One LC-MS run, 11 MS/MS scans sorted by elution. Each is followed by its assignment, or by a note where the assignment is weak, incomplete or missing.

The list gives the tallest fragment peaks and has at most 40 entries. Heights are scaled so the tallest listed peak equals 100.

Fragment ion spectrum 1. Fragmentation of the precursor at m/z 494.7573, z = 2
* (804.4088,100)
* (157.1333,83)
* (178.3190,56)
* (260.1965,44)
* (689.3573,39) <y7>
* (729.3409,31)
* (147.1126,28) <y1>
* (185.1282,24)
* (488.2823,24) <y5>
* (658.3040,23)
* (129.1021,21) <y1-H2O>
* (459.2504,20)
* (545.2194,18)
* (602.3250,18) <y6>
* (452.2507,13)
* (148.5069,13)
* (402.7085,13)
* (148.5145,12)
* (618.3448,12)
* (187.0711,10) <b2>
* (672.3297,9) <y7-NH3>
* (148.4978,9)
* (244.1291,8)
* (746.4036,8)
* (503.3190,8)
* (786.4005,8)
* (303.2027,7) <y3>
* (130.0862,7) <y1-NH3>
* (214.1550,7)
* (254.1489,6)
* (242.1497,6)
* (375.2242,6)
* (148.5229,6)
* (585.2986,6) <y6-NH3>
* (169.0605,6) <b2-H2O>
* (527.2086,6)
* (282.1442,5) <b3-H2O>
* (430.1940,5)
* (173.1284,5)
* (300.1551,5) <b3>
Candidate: EGLSNGQGVK (confidence 98%)
Elemental formula: C40H69N13O16 | Share of listed intensity explained: 25%
Further peaks fit a co-eluting peptide: ALGEDKDLK/2 at m/z 494.77, with b2 185.13, b3 242.15, y2 260.20, y3 375.22, y4 503.32, y5 618.34, b7 729.34, y7 804.41

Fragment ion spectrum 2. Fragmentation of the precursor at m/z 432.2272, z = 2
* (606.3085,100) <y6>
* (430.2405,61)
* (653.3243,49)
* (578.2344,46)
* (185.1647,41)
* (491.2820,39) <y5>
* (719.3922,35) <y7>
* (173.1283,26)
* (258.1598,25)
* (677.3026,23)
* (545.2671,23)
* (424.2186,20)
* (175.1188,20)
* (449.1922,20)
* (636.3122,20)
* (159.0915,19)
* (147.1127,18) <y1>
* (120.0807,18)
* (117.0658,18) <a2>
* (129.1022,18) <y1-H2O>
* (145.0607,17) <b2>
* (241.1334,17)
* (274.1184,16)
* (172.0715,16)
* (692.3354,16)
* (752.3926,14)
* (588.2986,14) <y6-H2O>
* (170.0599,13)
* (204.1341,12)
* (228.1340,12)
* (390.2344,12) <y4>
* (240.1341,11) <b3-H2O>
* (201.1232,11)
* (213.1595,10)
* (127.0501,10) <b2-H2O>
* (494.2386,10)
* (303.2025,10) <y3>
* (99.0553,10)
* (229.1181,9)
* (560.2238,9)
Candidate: GSLDTSGVK (confidence 98%)
Elemental formula: C35H62N10O15 | Share of listed intensity explained: 34%

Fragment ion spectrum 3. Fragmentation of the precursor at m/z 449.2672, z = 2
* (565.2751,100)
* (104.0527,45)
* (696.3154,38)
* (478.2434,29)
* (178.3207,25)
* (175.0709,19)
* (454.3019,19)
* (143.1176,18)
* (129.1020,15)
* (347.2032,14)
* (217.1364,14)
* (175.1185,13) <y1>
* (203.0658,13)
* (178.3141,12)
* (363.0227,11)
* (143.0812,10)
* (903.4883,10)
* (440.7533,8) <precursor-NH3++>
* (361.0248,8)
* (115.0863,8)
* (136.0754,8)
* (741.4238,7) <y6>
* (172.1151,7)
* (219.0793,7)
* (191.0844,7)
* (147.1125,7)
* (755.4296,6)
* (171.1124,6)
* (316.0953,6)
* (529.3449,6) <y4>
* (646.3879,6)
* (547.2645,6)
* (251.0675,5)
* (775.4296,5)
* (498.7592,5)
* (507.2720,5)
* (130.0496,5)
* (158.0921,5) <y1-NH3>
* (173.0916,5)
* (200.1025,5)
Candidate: RPDLQIR (confidence 50%) or something unlisted (confidence 50%)
Further peaks fit a co-eluting peptide: DSMSMATR/2 at m/z 449.69, with b2 203.07, y3 347.20, y4 478.24, y5 565.28, y6 696.32

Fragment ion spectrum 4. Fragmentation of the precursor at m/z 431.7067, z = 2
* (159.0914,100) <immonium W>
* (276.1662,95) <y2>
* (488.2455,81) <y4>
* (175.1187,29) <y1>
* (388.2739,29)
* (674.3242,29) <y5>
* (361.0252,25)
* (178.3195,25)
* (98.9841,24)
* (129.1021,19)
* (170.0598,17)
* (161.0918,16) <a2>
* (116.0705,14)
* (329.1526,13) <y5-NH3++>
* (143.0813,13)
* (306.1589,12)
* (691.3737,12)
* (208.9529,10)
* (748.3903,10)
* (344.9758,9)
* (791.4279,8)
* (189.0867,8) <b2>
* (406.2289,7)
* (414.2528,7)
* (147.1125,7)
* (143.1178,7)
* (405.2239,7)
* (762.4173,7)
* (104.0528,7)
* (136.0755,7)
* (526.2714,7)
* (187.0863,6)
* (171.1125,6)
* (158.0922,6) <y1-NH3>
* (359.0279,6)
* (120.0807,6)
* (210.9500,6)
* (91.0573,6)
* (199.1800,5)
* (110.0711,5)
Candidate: STWPDTR (confidence 50%) or something unlisted (confidence 50%)

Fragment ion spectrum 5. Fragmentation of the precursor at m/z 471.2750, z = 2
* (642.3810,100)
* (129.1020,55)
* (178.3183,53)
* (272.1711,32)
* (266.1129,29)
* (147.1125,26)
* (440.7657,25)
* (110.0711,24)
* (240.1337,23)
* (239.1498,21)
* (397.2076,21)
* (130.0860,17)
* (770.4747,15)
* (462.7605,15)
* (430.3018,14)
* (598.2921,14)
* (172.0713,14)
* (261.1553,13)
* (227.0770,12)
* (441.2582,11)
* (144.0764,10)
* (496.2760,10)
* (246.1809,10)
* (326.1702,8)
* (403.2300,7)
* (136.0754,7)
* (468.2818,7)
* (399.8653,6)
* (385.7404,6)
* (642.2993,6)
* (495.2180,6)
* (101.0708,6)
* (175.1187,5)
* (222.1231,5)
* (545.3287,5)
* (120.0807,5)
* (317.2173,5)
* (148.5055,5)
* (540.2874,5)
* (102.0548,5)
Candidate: not identified

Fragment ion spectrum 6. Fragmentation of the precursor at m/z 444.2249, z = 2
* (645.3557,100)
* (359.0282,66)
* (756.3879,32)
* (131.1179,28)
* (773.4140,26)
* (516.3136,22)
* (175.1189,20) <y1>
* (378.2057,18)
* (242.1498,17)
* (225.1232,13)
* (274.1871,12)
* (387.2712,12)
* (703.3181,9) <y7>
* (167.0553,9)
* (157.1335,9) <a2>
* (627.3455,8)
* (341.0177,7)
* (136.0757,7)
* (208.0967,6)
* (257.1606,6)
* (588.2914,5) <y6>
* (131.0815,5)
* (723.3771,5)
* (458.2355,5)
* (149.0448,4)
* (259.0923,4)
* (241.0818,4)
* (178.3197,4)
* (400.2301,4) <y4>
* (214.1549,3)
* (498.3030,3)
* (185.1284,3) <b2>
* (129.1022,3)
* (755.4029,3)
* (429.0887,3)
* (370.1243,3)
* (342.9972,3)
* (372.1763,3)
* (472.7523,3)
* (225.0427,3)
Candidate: ALDGMGAPR (confidence 45%) or AIDGMPQR (confidence 30%) or something unlisted (confidence 25%)

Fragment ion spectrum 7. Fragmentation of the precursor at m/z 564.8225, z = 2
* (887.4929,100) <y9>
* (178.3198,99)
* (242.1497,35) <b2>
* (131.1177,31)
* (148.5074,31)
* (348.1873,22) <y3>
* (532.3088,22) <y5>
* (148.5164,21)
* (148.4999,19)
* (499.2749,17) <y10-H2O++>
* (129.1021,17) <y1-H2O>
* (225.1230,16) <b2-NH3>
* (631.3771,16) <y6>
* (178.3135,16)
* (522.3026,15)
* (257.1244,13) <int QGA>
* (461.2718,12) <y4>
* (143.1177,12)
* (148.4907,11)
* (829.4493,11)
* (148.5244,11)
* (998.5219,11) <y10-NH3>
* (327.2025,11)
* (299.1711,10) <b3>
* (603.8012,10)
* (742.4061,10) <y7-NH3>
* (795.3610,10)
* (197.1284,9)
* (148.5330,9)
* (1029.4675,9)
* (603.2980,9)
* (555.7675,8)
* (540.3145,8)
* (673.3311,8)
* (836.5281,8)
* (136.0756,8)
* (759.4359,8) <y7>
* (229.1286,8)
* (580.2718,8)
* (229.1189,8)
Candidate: LQGAQVAISNK (confidence 99%)
Elemental formula: C48H85N15O16 | Share of listed intensity explained: 43%

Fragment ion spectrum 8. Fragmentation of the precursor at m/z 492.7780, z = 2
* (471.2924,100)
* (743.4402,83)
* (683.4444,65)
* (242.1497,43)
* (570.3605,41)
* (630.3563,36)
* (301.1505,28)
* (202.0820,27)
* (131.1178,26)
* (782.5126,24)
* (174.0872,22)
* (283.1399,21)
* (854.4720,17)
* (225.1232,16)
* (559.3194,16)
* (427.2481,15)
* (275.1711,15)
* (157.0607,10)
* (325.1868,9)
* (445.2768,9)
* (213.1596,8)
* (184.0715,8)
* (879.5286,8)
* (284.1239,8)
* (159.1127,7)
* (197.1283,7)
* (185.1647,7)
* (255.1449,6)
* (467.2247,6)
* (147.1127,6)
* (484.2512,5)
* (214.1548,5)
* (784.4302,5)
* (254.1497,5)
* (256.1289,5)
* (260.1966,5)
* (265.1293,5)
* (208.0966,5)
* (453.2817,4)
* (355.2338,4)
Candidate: unknown
Several fragments fit a peptide of similar m/z: NSVIVPVGAK/2 at m/z 492.30, with y1 147.11, b2 202.08, y3 275.17, b3 301.15, y5 471.29, y6 570.36, y7 683.44, y8 782.51

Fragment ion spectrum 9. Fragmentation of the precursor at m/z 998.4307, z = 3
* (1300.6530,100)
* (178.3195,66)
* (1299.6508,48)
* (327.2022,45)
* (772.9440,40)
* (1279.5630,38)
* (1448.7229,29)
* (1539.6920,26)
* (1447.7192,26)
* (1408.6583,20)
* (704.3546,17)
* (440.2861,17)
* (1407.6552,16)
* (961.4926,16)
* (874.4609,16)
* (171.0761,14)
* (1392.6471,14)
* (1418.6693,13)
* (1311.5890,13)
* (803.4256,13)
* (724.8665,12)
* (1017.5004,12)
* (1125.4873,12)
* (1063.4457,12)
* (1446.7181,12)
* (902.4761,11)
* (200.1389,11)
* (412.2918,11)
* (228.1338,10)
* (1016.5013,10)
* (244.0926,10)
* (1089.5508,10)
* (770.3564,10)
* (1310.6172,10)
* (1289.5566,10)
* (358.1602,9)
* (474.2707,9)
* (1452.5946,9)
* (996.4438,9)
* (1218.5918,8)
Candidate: no peptide assigned

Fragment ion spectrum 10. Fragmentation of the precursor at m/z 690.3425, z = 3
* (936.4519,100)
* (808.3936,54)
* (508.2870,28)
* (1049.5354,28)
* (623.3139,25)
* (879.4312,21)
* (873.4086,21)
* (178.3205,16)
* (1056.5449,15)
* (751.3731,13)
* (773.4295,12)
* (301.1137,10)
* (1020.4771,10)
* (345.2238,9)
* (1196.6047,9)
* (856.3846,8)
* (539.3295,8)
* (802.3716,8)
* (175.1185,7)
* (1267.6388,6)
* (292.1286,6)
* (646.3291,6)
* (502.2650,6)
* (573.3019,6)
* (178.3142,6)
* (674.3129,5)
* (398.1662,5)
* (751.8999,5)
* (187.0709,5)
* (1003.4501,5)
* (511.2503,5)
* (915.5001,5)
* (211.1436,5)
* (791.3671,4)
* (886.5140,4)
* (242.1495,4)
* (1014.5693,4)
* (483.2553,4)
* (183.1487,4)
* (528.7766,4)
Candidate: no confident match

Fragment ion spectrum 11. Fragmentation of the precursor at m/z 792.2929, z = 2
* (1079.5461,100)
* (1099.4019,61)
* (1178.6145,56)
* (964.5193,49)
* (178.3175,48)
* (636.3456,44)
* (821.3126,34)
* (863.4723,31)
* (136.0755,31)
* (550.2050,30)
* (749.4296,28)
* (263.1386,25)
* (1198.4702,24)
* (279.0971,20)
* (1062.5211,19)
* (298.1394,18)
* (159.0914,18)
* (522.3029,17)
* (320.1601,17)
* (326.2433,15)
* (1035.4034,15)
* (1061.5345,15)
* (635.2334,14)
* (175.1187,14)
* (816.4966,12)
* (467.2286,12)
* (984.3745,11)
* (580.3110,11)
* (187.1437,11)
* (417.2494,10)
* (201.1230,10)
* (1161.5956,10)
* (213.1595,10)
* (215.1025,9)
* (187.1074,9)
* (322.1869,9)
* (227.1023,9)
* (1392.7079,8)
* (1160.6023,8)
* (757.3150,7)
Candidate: unknown
Several fragments fit a peptide of similar m/z: M[Oxidation]KDDEWYDVVDTNLNSLFR/3 at m/z 792.70, with y1 175.12, y2 322.19, y4 522.30, b5 635.23, y5 636.35, y6 749.43, b6 821.31, y7 863.47, y8 964.52, b7 984.37, y9 1079.55, b8 1099.40, y10 1178.61, b9 1198.47, y12 1392.71

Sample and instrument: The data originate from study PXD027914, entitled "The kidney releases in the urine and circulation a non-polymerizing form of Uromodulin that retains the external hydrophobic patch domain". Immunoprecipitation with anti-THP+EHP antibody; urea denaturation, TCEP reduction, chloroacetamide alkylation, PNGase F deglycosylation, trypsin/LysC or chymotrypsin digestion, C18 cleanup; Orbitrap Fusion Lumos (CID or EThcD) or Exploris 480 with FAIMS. Experimental condition: organism: Homo sapiens; method: Orbitrap Fusion Lumos, trypsin digest, EThcD. The proteins had been digested by trypsin. Precursors were fragmented using HCD.